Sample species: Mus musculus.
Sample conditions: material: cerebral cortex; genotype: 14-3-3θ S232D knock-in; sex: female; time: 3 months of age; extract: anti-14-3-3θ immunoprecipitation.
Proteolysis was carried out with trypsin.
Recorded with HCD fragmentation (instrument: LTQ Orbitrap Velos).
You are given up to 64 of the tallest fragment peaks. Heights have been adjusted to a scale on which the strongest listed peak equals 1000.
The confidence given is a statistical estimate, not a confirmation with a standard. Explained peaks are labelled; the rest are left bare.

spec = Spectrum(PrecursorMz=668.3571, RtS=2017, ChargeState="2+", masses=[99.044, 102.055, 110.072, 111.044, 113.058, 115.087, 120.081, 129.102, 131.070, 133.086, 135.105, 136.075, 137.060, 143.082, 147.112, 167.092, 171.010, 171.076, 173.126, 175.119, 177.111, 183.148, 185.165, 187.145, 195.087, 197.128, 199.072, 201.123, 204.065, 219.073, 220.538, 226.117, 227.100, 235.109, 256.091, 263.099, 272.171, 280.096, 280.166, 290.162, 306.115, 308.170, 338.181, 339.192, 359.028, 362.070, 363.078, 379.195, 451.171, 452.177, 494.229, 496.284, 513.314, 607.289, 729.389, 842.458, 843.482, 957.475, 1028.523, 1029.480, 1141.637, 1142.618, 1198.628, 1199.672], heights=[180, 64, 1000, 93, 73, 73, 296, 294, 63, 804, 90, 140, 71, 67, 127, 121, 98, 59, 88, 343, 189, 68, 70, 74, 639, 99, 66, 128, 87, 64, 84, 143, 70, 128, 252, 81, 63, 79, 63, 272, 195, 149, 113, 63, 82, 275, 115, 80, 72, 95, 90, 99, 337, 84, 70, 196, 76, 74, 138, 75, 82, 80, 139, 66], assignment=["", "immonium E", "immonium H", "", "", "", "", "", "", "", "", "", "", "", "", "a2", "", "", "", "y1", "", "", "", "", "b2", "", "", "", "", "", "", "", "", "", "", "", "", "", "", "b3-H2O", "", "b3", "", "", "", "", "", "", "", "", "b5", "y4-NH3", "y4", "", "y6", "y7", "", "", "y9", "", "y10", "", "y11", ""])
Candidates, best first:
#1 HGLADLSEPQLR	0.99
Mods: none
Calculated mass: 1334.6943 Da
Bond coverage: 7 of 11
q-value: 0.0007